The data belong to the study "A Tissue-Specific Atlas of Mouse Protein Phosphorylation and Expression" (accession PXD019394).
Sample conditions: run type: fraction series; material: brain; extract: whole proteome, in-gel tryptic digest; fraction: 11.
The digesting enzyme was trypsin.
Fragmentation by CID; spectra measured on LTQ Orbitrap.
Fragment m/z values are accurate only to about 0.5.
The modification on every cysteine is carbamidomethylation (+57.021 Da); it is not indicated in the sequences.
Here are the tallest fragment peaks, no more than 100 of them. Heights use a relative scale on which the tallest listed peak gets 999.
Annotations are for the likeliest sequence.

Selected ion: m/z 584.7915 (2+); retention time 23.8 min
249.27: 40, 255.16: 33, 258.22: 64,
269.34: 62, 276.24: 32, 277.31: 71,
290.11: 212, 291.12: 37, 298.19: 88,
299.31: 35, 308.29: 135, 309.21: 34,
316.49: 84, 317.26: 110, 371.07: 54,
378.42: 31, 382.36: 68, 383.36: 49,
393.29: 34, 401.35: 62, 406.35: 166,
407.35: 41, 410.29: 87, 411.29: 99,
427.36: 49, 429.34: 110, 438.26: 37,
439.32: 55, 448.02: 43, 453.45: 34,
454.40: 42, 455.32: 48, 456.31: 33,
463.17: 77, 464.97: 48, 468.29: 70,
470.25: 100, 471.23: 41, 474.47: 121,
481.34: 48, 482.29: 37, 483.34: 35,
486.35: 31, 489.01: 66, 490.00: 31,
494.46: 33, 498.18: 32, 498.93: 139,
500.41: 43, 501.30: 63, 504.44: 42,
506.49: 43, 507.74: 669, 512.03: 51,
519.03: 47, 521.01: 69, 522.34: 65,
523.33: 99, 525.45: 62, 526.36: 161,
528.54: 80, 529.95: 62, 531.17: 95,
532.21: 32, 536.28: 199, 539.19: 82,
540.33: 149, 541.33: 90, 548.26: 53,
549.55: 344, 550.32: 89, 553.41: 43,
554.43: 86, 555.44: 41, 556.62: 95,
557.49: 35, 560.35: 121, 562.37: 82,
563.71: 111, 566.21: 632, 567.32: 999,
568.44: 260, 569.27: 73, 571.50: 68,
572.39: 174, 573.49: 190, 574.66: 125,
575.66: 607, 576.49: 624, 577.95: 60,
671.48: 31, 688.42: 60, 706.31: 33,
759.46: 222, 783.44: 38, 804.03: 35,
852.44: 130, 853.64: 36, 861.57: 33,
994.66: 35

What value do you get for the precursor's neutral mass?
Neutral mass: 1167.568 Da; formula: (m/z − 1.00728) × 2.

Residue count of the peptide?
Residue count: 13.

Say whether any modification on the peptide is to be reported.
No modifications to list.

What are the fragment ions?
317.26,y3
560.35,y6
688.42,y7
759.46,y8
507.74,y11^2
536.28,y12^2
410.29,b5
481.34,b6
852.44,b10
994.66,b12
382.36,a5
575.66,p-H2O^2

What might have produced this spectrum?
PGPGTAQAGDAAR, 99%

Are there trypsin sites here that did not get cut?
It has none.

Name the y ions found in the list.
y3, y6, y7, y8, y11 and y12.